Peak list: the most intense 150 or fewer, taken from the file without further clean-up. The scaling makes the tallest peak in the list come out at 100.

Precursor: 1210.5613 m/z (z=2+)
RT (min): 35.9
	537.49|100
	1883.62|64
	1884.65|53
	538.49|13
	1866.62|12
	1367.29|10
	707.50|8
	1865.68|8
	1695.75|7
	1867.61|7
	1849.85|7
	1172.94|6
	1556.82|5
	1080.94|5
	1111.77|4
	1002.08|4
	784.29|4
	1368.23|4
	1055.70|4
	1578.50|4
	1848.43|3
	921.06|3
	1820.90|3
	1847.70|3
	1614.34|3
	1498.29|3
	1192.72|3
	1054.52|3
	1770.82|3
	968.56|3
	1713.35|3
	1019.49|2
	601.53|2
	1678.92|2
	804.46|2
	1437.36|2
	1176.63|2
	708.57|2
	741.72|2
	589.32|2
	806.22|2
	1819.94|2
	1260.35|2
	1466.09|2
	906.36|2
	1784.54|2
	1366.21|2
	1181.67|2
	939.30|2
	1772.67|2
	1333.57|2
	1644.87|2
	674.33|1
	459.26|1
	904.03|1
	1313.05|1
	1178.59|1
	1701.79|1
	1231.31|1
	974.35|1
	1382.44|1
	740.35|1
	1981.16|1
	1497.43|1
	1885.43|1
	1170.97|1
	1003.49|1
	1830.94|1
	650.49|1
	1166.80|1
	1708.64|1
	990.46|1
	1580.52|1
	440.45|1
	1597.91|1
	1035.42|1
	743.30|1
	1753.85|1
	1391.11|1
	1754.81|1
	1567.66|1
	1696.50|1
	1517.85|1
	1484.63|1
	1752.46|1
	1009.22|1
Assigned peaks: 537.49 -> y5; 538.49 -> y5 isotope; 707.50 -> y7; 708.57 -> y7 isotope; 1054.52 -> b9; 1695.75 -> b15-H2O; 1770.82 -> b16; 1865.68 -> b17-H2O; 1866.62 -> b17-NH3; 1867.61 -> b17-NH3 isotope; 1883.62 -> b17; 1884.65 -> b17 isotope
Rank 1: EMASDNQM(ox)MGQFDLVGIPPAPR
Assignment confidence: high
Alternative assignments: EMASDNQMM(ox)GQFDLVGIPPAPR, very low
The peaks do not settle the modification site.
Modifications: oxidation on M8; Elemental formula: C102H162N28O34S3; Precursor mass error: +4.5 ppm; Matched intensity: 64%; Backbone bonds with an ion: 4 of 21; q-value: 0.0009; Neutral mass: 2419.108 Da

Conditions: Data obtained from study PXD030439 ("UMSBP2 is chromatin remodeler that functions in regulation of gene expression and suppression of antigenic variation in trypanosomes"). The analysed material came from Trypanosoma brucei. Experimental condition: material: cell lysate; treatment: affinity pull-down with TbUMSBP2 bait; extract: high-salt eluate, SDS-PAGE gel band, tryptic digest. The sample was digested using trypsin. Instrument = LTQ Orbitrap; fragmentation = CID. MS2 resolution: low (0.5 m/z tolerance).